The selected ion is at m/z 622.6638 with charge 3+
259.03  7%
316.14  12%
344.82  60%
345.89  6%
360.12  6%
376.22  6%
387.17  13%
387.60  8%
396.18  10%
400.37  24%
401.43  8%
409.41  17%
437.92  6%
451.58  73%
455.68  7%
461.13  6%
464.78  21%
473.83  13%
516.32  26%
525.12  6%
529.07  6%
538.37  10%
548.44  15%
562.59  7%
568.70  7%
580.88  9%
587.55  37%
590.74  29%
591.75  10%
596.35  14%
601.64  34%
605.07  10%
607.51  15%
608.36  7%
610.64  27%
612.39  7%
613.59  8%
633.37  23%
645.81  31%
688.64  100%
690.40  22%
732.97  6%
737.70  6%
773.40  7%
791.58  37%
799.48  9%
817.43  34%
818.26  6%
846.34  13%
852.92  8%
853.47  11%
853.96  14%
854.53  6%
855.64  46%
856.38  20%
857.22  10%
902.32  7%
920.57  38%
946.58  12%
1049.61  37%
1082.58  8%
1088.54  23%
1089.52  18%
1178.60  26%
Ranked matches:
#1 (+304.21)-AEGAGTEEEGT(-18.01)PK(+304.21) (90%)
Modified residues: a TMTpro tag on the N-terminus, dehydration on T11 and a TMTpro tag on K13
Precursor error: +1.7 ppm
Cleavages seen: 10 of 12
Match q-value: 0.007
From protein: Brain acid soluble protein 1 (Basp1, Q91XV3)
Location: 26-38
Order taken from the database: E2-G3, G10-T11
Interpreted peaks:
m/z 451.58: y1
m/z 548.44: y2
m/z 688.64: y4
m/z 344.82: y4(2+)
m/z 817.43: y5
m/z 409.41: y5(2+)
m/z 946.58: y6
m/z 473.83: y6(2+)
m/z 538.37: y7(2+)
m/z 376.22: b1
m/z 562.59: b3
m/z 633.37: b4
m/z 690.40: b5
m/z 791.58: b6
m/z 396.18: b6(2+)
m/z 920.57: b7
m/z 461.13: b7(2+)
m/z 1049.61: b8
m/z 1178.60: b9
m/z 799.48: y5-18
m/z 773.40: b6-18
m/z 516.32: b8-18(2+)
m/z 818.26: y5 M+1

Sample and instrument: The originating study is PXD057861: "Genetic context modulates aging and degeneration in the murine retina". Sample origin: Mus musculus. The enzyme used for digestion was trypsin. MS/MS on Orbitrap Eclipse, fragmentation by CID. Fragment masses are of low resolution, good to about 0.5 m/z.